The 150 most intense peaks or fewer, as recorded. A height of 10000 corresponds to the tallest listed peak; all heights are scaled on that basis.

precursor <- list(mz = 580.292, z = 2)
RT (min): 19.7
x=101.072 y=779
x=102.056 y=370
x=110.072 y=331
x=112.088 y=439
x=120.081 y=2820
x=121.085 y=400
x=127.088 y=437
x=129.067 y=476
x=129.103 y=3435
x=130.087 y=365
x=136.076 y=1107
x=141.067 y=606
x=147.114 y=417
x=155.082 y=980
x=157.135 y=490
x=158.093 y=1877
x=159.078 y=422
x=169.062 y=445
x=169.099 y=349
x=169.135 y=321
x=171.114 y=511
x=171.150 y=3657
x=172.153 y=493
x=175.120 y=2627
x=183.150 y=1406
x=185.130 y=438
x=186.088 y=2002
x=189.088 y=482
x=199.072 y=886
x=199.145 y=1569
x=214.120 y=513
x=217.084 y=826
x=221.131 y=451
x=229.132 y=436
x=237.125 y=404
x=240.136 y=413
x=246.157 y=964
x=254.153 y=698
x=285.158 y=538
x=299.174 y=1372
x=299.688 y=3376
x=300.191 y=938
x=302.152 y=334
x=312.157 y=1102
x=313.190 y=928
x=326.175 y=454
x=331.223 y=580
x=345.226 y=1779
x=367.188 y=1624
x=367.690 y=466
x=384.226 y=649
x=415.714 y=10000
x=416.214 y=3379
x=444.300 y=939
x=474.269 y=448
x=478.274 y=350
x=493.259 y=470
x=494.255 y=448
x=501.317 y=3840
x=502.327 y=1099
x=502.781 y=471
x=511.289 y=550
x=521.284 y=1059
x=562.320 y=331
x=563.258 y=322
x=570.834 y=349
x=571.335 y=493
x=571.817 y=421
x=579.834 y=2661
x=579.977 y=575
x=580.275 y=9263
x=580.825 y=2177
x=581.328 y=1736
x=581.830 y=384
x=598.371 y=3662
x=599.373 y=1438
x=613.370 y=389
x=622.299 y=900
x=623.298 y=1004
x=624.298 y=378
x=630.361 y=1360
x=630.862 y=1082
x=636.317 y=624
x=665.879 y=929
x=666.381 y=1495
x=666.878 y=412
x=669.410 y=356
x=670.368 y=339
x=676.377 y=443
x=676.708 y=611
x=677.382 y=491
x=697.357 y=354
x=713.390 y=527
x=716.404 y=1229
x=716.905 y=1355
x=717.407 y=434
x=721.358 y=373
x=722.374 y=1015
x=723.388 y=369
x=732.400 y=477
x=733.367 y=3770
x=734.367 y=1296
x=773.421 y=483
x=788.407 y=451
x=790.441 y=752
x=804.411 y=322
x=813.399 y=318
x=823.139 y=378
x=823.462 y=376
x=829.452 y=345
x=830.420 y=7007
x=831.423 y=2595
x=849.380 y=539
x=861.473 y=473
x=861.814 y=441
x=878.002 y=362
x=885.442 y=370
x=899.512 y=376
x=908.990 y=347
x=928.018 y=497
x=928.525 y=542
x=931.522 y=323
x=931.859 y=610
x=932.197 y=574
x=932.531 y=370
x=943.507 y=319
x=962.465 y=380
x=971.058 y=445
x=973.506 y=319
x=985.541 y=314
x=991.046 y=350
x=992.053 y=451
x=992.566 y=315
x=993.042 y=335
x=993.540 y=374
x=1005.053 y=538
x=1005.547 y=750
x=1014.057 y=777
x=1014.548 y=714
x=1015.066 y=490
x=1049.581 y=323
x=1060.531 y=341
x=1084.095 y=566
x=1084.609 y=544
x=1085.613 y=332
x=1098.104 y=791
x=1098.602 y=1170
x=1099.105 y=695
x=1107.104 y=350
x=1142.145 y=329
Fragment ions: y1 +R at 175.120, y2 +A at 246.157, y4 +FQ at 521.284, y5 +D at 636.317, y6 +P at 733.367, y6++ at 367.188, y7 +P at 830.420, y7++ at 415.714, y8 +L at 943.507, b2 +DT at 217.084, y1-NH3 at 158.093, y2-NH3 at 229.132, y7-NH3 at 813.399, b2-H2O at 199.072, b3-H2O at 312.157, a2 at 189.088, Imm-Q at 101.072, Imm-R-NH3 at 112.088, Imm-F at 120.081, Imm-F isotope at 121.085, y6++ isotope at 367.690, y7++ isotope at 416.214, y6 isotope at 734.367, y7 isotope at 831.423
Suggested sequence: DTLPPDFQAR (confidence 0.99)
Molecular formula: C51H78N14O17
Monoisotopic mass: 1158.5669 Da
Matched intensity: 31%
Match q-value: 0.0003
Protein: Adenosylcobinamide kinase (DEACI_2454, A0A8S0Y384)
Observed mass: 1158.569 Da

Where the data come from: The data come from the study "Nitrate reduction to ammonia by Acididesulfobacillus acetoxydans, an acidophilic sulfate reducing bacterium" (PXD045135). The sample originates from Acididesulfobacillus acetoxydans. The sample: strain: DSM 29876; material: cells; medium: anoxic basal medium with glycerol and yeast extract; time: mid-exponential phase; treatment: sulfate as electron acceptor (20 mM sulfate). The proteins had been digested by trypsin. Recorded with HCD fragmentation (instrument: Orbitrap Exploris 480).